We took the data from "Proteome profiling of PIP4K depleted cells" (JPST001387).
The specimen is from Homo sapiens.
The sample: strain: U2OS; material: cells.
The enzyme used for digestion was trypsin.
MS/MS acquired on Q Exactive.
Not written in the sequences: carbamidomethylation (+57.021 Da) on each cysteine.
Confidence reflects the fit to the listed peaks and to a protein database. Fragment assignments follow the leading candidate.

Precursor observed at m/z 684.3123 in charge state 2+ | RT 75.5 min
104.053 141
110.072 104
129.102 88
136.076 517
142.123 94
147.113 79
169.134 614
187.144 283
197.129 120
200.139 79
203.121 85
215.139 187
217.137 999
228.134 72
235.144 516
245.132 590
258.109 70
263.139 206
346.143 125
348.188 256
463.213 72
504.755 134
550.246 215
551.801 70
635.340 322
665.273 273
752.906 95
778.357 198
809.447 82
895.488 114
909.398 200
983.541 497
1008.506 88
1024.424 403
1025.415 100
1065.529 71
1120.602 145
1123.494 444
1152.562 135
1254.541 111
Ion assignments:
147.11  y1 +K
348.19  y4 +GSG
463.21  y5 +D
550.25  y6 +S
665.27  y7 +D
778.36  y8 +L
909.40  y9 +M
1024.42  y10 +D
1123.49  y11 +V
1254.54  y12 +M
245.13  b2 +IM
129.10  y1-H2O
217.14  a2
346.14  internal-MVD
104.05  immonium M
Possible sequences:
1) IMVDMLDSDGSGK | 0.99
Formula: C55H94N14O22S2
Precursor mass error: -0.6 ppm
Matched intensity: 47%
Bonds covered: 10 of 12
Species: Homo sapiens
Measured neutral mass: 1366.610 Da
Residues whose order the peaks leave open: G10-G12
Probably co-isolated: ITSGPFEPDLYK, charge 2, m/z 683.85; its peaks: b2 215.14, y5 635.34, y8 1008.51, y9 1065.53, y10 1152.56